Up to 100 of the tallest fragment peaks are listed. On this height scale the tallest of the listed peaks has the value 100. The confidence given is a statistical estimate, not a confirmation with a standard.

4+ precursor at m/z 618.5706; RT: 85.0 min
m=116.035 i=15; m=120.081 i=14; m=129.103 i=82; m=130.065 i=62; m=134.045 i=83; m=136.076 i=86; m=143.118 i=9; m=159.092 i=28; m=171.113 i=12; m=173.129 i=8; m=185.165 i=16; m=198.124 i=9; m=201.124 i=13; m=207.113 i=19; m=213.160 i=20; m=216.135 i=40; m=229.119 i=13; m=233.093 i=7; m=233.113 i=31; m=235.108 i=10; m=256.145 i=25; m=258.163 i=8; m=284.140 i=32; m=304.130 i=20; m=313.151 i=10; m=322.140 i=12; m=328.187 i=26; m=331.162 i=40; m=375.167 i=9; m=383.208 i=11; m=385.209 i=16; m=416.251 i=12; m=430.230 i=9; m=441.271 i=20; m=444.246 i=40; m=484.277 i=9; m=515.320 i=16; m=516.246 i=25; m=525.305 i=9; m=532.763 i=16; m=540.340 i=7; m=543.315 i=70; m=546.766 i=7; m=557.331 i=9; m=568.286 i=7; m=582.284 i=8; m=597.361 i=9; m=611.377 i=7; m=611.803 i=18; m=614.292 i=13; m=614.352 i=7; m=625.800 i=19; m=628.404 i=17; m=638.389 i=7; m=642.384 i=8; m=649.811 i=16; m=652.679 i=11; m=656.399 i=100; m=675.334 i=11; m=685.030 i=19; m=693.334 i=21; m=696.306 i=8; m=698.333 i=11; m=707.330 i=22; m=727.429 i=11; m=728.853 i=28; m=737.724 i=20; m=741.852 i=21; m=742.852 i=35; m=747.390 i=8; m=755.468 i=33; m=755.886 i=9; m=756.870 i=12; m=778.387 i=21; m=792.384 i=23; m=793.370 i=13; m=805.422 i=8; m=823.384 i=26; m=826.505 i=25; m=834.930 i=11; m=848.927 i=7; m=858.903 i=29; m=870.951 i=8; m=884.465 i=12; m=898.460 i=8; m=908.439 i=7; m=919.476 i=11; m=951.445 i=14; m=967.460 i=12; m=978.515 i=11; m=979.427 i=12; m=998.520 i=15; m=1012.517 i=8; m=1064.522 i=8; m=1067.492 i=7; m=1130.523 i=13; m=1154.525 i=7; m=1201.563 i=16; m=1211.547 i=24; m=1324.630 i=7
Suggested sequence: SKDIVLVAYSALGSHREEPWVD (99%)
PTMs: none
Calculated monoisotopic mass: 2470.2492 Da
Precursor error: +1.6 ppm
Share of listed intensity explained: 59%
Ion assignments: 116.035 (y1-H2O); 134.045 (y1); 136.076 (immonium Y); 143.118 (internal VA-CO); 159.092 (immonium W); 171.113 (internal VA); 185.165 (internal IV-CO); 198.124 (b2-H2O); 201.124 (internal DI-CO); 207.113 (internal AY-CO); 213.160 (internal IV); 216.135 (b2); 229.119 (internal DI); 233.113 (y2); 235.108 (internal AY); 256.145 (internal PW-CO); 284.140 (internal PW); 304.130 (internal AYS-H2O); 313.151 (b3-H2O); 322.140 (internal AYS); 328.187 (internal DIV); 331.162 (b3); 383.208 (internal PWV); 416.251 (a4); 441.271 (internal DIVL); 444.246 (b4); 515.320 (a5); 516.246 (y4); 525.305 (b5-H2O); 543.315 (b5); 628.404 (a6); 638.389 (b6-H2O); 652.679 (b18³⁺); 656.399 (b6); 685.030 (b19³⁺); 698.333 (y12²⁺); 741.852 (y13²⁺); 755.468 (b7); 823.384 (y14²⁺); 826.505 (b8); 858.903 (y15²⁺); 908.439 (y16²⁺); 978.515 (b18²⁺); 1067.492 (y8); 1154.525 (y9); 1211.547 (y10); 1324.630 (y11)

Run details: Organism: Homo sapiens. Fragmentation mode: HCD.